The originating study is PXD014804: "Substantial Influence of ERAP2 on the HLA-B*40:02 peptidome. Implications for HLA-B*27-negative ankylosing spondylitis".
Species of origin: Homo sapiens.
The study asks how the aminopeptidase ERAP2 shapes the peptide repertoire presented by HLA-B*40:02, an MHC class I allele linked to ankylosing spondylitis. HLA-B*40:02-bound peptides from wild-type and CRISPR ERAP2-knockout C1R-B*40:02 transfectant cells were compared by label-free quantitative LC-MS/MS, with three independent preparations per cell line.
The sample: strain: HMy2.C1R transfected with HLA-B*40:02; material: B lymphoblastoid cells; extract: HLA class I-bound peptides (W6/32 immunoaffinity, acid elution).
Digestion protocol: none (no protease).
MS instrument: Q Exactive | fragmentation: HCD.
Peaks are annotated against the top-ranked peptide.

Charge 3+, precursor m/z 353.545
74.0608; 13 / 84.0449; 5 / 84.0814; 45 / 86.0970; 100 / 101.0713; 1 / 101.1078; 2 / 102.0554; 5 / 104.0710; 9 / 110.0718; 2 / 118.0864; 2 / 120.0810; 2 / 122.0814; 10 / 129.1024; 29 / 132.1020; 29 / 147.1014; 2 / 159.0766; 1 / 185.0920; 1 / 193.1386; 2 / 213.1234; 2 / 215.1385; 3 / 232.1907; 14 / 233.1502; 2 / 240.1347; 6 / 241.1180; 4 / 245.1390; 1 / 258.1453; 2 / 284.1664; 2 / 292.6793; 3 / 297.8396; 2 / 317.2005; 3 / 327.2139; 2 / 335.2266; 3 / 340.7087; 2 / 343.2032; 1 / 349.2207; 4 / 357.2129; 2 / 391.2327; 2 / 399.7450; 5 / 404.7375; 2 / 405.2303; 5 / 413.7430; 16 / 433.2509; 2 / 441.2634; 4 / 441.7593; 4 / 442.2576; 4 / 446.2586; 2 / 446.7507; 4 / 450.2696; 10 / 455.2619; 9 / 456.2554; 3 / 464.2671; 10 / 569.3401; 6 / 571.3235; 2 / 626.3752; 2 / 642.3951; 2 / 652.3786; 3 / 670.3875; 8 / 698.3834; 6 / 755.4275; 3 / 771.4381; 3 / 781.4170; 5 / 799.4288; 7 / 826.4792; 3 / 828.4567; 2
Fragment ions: y1 +L 132.1020 | y2 +T 233.1502 | b2 +KE 258.1453 | b3 +V 357.2129 | b5(2+) +AR 292.6793 | b6(2+) +L 349.2207 | b7 +E 826.4792 | b7(2+) 413.7430 | b8(2+) +T 464.2671 | y2-H2O 215.1385 | b2-H2O 240.1347 | b2-NH3 241.1180 | b5-NH3(2+) 284.1664 | b6-NH3(2+) 340.7087 | b7-H2O(2+) 404.7375 | b7-NH3(2+) 405.2303 | b8-H2O(2+) 455.2619 | a1 101.1078 | internal VAR 327.2139 | internal EVAR 456.2554 | immonium T 74.0608 | immonium E-H2O 84.0449 | immonium K-NH3 84.0814 | immonium L/I 86.0970 | immonium E 102.0554
Peptide: KEVARLETL 0.99
Modified residues: none | Chemical formula: C46H83N13O15 | Theoretical neutral mass: 1057.6132 Da | Matched intensity: 62% | Bonds covered: 6 of 8 | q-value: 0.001 | Neutral mass: 1057.613 Da